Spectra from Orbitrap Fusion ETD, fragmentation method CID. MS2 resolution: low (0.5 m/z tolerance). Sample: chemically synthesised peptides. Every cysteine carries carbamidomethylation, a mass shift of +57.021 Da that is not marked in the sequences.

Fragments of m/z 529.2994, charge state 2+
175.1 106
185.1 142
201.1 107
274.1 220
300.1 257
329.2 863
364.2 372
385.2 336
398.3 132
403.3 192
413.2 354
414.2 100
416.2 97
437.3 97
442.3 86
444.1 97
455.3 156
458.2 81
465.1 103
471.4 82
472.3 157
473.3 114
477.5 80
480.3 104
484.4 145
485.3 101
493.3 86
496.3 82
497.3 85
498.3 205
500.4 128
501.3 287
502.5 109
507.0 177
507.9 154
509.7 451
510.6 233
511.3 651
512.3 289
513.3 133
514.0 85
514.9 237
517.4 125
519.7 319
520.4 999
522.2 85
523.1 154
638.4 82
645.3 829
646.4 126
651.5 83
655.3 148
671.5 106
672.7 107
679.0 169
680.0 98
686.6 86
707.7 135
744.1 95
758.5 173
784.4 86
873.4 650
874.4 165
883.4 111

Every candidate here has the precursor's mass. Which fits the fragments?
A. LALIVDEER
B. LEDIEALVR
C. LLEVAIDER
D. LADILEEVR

Pick D, LADILEEVR.

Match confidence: secure, 99%
Assignments:
- y1, 175.1
- b2, 185.1
- y2, 274.1
- b3, 300.1
- y3, 403.3
- b4, 413.2
- b4 13C, 414.2
- y7++, 437.3
- precursor-H2O++, 520.4
- y5, 645.3
- y5 13C, 646.4
- b6, 655.3
- y6, 758.5
- b7, 784.4
- y7, 873.4
- y7 13C, 874.4
- b8, 883.4